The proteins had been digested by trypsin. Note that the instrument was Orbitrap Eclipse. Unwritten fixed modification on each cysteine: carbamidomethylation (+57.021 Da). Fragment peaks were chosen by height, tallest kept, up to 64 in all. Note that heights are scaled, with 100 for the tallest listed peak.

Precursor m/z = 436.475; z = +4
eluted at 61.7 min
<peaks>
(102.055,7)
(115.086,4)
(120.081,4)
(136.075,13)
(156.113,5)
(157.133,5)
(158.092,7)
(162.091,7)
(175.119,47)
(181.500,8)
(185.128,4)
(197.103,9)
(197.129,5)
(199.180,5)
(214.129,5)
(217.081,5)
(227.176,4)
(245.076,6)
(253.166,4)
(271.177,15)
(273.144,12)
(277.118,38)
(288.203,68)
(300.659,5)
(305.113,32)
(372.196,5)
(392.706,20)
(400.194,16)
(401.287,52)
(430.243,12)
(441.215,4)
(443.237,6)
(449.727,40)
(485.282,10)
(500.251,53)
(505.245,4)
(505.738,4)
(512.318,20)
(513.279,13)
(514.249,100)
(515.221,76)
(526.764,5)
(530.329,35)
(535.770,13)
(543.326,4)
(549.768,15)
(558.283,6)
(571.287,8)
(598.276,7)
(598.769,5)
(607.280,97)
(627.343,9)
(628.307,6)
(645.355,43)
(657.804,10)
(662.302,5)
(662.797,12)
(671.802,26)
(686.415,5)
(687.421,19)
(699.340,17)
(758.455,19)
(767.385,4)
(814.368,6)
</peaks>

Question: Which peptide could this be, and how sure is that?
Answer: GRADDIRNEADELLR 99%

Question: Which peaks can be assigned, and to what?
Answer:
  102.06 Imm-E
  158.09 y1-17
  175.12 y1
  197.10 b2-17
  199.18 internal LL-28
  214.13 b2
  217.08 internal DE-28
  227.18 internal LL
  245.08 internal DE
  271.18 y2-17
  288.20 y2
  372.20 a4
  392.71 b7^2
  400.19 b4
  401.29 y3
  441.22 b8-17^2
  449.73 b8^2
  505.25 b9-18^2
  505.74 b9-17^2
  512.32 y4-18
  513.28 internal IRNE
  514.25 b9^2
  515.22 b5
  530.33 y4
  549.77 b10^2
  598.28 b11-18^2
  598.77 b11-17^2
  607.28 b11^2
  627.34 y5-18
  628.31 b6
  645.36 y5
  662.80 b12-18^2
  671.80 b12^2
  767.39 b7-17

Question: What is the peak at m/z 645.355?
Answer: The ion y5 gives the peak at m/z 645.355; it corresponds to the last 5 residues (DELLR), charge 1+.